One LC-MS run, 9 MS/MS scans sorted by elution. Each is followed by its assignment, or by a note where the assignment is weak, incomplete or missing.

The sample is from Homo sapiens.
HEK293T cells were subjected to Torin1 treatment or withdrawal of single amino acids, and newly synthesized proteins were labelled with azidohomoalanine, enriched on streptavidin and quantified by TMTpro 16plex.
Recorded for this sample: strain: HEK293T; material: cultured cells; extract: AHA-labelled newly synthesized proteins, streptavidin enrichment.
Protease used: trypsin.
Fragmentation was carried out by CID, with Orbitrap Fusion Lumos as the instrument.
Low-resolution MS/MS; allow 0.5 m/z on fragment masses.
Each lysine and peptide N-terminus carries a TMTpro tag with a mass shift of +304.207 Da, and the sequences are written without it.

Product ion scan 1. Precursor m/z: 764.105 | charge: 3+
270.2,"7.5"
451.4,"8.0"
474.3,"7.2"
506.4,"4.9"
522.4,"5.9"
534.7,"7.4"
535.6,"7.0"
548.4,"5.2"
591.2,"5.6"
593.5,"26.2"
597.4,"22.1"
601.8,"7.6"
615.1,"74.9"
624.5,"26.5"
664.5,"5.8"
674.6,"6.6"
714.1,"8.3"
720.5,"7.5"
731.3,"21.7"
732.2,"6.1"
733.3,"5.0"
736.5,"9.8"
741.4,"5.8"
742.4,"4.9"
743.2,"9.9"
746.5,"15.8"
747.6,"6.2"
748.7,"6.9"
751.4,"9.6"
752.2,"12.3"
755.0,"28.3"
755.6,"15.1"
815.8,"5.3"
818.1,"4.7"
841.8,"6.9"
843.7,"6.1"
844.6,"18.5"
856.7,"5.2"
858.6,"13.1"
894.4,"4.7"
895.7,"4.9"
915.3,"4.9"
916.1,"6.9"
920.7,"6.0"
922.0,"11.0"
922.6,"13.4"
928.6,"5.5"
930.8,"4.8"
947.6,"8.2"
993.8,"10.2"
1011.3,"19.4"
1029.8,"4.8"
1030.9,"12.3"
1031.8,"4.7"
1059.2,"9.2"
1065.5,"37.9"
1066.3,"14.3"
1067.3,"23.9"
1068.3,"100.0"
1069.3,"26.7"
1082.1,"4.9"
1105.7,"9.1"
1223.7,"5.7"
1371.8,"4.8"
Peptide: no reliable match
Observed mass: 2289.293 Da

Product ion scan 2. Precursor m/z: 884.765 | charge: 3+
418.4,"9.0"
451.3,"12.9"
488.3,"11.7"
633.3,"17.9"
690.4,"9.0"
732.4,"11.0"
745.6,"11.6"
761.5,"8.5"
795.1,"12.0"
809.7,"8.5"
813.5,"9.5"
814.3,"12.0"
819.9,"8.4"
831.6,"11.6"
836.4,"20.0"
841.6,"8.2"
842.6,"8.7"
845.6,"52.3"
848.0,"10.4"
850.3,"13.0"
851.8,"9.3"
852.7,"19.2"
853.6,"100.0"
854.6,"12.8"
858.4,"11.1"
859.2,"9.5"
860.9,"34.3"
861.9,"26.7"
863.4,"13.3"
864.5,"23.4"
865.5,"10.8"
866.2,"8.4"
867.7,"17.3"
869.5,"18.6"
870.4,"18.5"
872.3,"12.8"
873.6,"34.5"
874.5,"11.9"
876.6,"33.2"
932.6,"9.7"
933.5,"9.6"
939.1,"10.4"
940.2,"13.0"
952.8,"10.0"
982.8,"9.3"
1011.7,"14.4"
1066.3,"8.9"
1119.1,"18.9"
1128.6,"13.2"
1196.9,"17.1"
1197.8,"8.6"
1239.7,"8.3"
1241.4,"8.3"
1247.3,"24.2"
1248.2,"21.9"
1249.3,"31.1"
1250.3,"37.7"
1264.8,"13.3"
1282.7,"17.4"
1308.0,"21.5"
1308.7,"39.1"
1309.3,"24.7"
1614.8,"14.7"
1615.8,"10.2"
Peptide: no confident match
Observed mass: 2651.273 Da

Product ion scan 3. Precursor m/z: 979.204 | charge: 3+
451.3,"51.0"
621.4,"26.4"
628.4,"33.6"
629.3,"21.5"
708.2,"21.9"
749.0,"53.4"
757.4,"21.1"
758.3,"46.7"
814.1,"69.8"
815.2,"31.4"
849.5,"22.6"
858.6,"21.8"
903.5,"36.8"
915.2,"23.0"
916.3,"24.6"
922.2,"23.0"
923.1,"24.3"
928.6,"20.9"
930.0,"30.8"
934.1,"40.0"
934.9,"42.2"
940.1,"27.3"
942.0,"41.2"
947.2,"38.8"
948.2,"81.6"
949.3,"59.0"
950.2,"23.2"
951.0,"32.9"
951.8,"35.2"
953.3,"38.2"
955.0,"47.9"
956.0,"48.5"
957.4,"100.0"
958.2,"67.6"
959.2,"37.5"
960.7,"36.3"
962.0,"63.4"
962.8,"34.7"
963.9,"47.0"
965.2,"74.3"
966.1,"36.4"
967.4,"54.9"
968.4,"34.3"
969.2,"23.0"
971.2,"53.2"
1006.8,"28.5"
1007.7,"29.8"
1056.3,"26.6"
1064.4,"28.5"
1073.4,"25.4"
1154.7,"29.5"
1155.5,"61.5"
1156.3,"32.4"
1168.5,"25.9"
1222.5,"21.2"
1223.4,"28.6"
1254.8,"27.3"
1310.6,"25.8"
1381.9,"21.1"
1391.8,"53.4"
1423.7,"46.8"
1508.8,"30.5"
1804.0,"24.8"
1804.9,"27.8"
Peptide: no confident match
Observed mass: 2934.590 Da

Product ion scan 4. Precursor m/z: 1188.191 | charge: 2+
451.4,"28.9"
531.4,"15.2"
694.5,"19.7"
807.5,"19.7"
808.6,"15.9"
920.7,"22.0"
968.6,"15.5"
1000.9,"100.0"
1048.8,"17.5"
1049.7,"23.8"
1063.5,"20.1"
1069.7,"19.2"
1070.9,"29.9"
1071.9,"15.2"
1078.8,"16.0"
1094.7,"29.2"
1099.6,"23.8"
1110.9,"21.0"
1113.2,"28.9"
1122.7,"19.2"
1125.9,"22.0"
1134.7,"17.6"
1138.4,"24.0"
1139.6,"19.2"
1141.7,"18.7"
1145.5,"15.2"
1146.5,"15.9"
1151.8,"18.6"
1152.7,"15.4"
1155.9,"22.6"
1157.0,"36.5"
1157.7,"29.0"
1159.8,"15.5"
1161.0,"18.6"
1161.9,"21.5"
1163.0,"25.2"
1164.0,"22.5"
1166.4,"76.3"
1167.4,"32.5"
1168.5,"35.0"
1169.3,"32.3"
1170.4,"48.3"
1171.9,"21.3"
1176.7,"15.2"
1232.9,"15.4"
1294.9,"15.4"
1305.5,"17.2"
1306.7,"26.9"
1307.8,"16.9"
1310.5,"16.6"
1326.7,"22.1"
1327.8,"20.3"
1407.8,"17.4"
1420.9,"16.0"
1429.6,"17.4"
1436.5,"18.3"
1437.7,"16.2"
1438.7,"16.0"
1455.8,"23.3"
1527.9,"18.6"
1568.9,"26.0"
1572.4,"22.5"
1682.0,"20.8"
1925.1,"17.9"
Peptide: LLYLLQQETSSTELK via the M+1 peak, probability 90%
Chemical formula: C95[13C]14H182N20[15N]4O33
Theoretical neutral mass: 2373.3652 Da
Intensity explained: 17%
Cleavages seen: 10 of 14
Observed mass: 2374.367 Da (M+1 peak)
Ions assigned: 451.4 -> y1, 968.6 -> y6, 1069.7 -> y7, 1326.7 -> y9, 531.4 -> b2, 694.5 -> b3, 807.5 -> b4, 920.7 -> b5, 1048.8 -> b6, 1176.7 -> b7, 1682.0 -> b12, 1159.8 -> b7-17, 1327.8 -> y9 isotope

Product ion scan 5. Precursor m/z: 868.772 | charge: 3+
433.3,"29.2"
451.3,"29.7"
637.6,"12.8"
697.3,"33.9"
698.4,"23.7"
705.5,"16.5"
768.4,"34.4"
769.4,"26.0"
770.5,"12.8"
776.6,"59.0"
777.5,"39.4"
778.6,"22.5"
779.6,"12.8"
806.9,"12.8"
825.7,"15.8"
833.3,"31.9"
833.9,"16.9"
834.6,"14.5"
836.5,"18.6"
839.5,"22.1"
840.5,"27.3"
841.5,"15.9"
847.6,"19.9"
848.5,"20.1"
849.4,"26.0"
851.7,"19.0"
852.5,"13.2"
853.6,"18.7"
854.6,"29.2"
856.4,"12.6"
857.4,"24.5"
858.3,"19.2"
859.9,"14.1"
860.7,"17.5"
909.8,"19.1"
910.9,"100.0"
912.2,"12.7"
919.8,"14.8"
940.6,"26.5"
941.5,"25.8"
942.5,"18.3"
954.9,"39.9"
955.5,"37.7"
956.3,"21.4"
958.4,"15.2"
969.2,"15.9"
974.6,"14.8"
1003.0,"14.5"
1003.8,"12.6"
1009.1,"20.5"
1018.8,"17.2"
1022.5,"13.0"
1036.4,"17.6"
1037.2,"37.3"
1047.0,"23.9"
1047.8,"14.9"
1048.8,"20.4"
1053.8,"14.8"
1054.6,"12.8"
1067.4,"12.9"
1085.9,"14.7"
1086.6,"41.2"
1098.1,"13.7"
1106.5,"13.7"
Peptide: QPM(ox)VPESLADYITAAYVEMR, probability 90%
Chemical formula: C109[13C]7H183N25[15N]2O36S2
Theoretical neutral mass: 2603.2936 Da
Intensity explained: 24%
Cleavages seen: 7 of 19
Protein match: DNA replication licensing factor MCM7 (MCM7, P33993)
Observed mass: 2603.294 Da
Ions assigned: 697.3 -> y5, 768.4 -> y6, 839.5 -> y7, 940.6 -> y8, 1086.6 -> y19^2+, 433.3 -> b1, 776.6 -> b11^2+, 833.3 -> b12^2+, 954.9 -> b15^2+, 1036.4 -> b16^2+, 974.6 -> a6

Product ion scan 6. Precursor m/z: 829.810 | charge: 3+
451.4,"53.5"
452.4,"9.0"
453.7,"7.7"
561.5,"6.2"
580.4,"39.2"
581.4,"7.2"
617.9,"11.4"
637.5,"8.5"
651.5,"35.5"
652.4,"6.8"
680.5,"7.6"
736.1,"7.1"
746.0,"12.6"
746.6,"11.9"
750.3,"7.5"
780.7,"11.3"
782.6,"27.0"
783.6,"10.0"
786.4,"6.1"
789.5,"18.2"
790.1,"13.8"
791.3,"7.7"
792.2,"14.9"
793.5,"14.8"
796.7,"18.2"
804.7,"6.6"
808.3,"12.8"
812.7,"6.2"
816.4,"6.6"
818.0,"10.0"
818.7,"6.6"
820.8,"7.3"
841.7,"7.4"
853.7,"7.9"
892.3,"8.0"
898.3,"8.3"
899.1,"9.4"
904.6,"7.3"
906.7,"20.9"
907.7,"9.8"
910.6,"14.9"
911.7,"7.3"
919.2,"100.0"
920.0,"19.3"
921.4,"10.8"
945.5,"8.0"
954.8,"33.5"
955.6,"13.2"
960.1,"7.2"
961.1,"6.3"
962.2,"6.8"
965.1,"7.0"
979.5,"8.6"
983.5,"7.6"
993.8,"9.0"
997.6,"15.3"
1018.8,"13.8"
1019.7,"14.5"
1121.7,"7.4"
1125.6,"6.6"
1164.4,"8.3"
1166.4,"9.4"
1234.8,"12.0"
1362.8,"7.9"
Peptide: VLYLLSQLQQSQMAEK, probability 99%
Chemical formula: C99[13C]14H189N23[15N]4O32S
Theoretical neutral mass: 2486.4064 Da
Intensity explained: 58%
Cleavages seen: 11 of 15
Protein match: Chromosome-associated kinesin KIF4A (KIF4A, O95239)
Observed mass: 2486.408 Da
Ions assigned: 451.4 -> y1, 580.4 -> y2, 651.5 -> y3, 910.6 -> y5, 997.6 -> y6, 1125.6 -> y7, 904.6 -> y13^2+, 680.5 -> b3, 906.7 -> b5, 1121.7 -> b7, 1234.8 -> b8, 617.9 -> b8^2+, 1362.8 -> b9, 746.0 -> b10^2+, 789.5 -> b11^2+, 853.7 -> b12^2+, 919.2 -> b13^2+, 954.8 -> b14^2+, 979.5 -> y6-18, 780.7 -> b11-18^2+, 945.5 -> b14-18^2+, 782.6 -> y4 or y11-18^2+, 452.4 -> y1 isotope, 581.4 -> y2 isotope, 907.7 -> b5 isotope, 911.7 -> y5 isotope

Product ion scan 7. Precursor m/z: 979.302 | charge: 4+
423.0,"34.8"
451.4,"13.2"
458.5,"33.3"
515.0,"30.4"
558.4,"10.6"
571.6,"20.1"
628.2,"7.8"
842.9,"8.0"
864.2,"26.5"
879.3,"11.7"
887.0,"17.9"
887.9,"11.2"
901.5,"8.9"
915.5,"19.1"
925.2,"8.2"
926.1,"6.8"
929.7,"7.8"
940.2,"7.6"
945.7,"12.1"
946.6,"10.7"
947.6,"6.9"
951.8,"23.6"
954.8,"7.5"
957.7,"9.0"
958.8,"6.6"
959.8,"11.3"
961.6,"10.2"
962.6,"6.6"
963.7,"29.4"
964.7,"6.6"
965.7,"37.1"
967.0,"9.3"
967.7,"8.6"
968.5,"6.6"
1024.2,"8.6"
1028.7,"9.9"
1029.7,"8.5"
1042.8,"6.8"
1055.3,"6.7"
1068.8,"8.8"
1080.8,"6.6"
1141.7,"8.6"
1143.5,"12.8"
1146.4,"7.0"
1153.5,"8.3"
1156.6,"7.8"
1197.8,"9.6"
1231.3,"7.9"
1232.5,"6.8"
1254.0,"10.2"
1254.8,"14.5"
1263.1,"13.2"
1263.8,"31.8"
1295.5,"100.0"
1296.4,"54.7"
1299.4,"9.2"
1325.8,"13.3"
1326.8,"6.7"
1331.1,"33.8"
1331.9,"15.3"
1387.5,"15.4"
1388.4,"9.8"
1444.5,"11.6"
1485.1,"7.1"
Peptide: GPVTNAAILLAPVSM(ox)LSSDFRPSLPLPHFNK, probability 90%
Chemical formula: C167[13C]14H291N41[15N]4O48S
Theoretical neutral mass: 3913.1785 Da
Intensity explained: 44%
Cleavages seen: 11 of 30
Protein match: WD repeat-containing protein 18 (WDR18, Q9BV38)
Observed mass: 3913.179 Da
Ions assigned: 451.4 -> y1, 1156.6 -> y7, 1295.5 -> y20^2+, 864.2 -> y20^3+, 1331.1 -> y21^2+, 1387.5 -> y22^2+, 558.4 -> b3, 423.0 -> b6^2+, 915.5 -> b7, 458.5 -> b7^2+, 1028.7 -> b8, 515.0 -> b8^2+, 1141.7 -> b9, 571.6 -> b9^2+, 1254.8 -> b10, 1325.8 -> b11, 1231.3 -> b21^2+, 1485.1 -> b26^2+, 1153.5 -> y17^2+ or b20^2+, 1326.8 -> b11 isotope

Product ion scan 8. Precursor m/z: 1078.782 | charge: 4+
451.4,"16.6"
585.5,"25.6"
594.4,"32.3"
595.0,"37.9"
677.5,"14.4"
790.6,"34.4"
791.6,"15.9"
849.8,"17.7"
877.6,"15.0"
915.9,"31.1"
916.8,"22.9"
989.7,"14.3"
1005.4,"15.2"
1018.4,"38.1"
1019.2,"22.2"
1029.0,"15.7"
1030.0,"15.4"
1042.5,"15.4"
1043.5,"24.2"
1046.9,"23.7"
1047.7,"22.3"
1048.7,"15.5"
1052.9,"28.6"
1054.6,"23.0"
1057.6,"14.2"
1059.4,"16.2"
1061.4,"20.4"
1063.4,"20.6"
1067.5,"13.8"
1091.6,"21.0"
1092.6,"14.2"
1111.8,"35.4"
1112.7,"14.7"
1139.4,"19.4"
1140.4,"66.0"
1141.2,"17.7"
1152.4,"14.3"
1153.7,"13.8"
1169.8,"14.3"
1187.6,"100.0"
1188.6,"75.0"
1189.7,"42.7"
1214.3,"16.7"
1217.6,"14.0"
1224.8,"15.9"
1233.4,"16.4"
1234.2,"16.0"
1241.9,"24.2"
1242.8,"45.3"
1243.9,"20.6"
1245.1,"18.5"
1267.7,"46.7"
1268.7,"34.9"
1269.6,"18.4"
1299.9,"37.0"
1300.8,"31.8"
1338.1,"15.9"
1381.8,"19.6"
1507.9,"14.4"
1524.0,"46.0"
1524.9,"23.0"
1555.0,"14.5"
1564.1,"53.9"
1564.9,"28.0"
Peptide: TLSAISSSTDPTSYDGFGPFM(ox)PGFDIIPYNDLPALER, probability 90%
Chemical formula: C189[13C]7H292N42[15N]2O63S
Theoretical neutral mass: 4311.0894 Da
Intensity explained: 30%
Cleavages seen: 9 of 36
Protein match: Ornithine aminotransferase, mitochondrial (OAT, P04181)
Observed mass: 4311.099 Da
Ions assigned: 585.5 -> y5, 1187.6 -> y10, 594.4 -> y10^2+, 1300.8 -> y11, 1241.9 -> y22^2+, 677.5 -> b4, 790.6 -> b5, 877.6 -> b6, 1267.7 -> b10, 1046.9 -> b18^2+, 1233.4 -> b21-18^2+ or y22-17^2+, 791.6 -> b5 isotope, 1188.6 -> y10 isotope, 1268.7 -> b10 isotope

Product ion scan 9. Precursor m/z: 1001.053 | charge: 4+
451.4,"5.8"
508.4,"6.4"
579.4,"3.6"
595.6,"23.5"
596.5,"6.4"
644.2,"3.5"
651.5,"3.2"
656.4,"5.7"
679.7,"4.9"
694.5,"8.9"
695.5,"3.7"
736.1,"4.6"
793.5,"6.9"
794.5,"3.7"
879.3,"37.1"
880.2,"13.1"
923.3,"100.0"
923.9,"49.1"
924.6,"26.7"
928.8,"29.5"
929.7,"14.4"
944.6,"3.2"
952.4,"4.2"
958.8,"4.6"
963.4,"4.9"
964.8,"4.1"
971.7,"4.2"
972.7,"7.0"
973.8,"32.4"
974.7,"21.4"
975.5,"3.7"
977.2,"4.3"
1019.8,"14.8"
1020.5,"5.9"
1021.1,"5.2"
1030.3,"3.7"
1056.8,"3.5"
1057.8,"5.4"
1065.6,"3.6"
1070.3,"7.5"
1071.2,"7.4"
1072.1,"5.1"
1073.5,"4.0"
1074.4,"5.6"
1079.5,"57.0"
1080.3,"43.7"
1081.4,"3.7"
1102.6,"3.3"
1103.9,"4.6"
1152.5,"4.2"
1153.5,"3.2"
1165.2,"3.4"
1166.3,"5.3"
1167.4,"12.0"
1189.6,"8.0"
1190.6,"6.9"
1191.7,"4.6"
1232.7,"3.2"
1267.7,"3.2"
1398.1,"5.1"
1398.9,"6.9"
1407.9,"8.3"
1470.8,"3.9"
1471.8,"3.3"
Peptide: LGLAEQSVLAALSQAVSLTPPGQEFPPAMVDAGK, probability 90%
Chemical formula: C167[13C]14H296N40[15N]4O54S
Theoretical neutral mass: 4000.1840 Da
Intensity explained: 55%
Cleavages seen: 12 of 33
Protein match: DNA ligase 1 (LIG1, P18858)
Observed mass: 4000.183 Da
Ions assigned: 451.4 -> y1, 508.4 -> y2, 579.4 -> y3, 694.5 -> y4, 793.5 -> y5, 924.6 -> y6, 1189.6 -> y9, 595.6 -> y9^2+, 923.3 -> y15^2+, 973.8 -> y16^2+, 1073.5 -> y18^2+, 1102.6 -> b8, 879.3 -> b15^2+, 928.8 -> b16^2+, 1079.5 -> b19^2+, 1019.8 -> b18-18^2+, 1167.4 -> b21-18^2+, 695.5 -> y4 isotope, 794.5 -> y5 isotope, 1190.6 -> y9 isotope